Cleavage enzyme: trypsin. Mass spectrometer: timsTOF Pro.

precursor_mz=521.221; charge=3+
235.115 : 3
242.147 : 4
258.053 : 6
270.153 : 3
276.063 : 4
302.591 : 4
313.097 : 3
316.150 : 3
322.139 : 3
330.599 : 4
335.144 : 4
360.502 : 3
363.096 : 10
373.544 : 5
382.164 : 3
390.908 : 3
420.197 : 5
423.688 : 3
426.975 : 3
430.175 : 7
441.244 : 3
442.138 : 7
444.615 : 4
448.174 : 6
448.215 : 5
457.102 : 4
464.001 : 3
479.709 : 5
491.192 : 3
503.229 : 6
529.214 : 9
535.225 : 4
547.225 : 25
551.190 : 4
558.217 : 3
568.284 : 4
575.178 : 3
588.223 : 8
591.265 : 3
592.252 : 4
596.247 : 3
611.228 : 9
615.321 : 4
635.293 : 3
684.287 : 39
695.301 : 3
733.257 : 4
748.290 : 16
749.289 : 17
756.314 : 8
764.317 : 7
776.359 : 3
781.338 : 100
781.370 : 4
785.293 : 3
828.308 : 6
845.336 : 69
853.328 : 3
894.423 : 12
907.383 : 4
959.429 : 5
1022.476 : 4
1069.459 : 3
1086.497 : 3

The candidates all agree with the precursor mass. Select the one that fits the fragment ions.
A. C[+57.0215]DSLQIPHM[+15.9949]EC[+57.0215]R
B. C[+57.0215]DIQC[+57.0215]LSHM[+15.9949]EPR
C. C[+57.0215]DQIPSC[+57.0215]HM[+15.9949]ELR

C[+57.0215]DSLQIPHM[+15.9949]EC[+57.0215]R (A).

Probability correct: 99%
What each peak is:
* 258.053 = b2-18
* 276.063 = b2
* 316.150 = int DSL
* 335.144 = y2
* 363.096 = b3
* 479.709 = y7^2
* 535.225 = y8-17^2
* 547.225 = y4-64
* 611.228 = y4
* 635.293 = y10-17^2
* 684.287 = y5-64
* 748.290 = y5
* 781.338 = y6-64
* 828.308 = y6-17
* 845.336 = y6
* 894.423 = y7-64
* 1022.476 = y8-64
* 1069.459 = y8-17
* 1086.497 = y8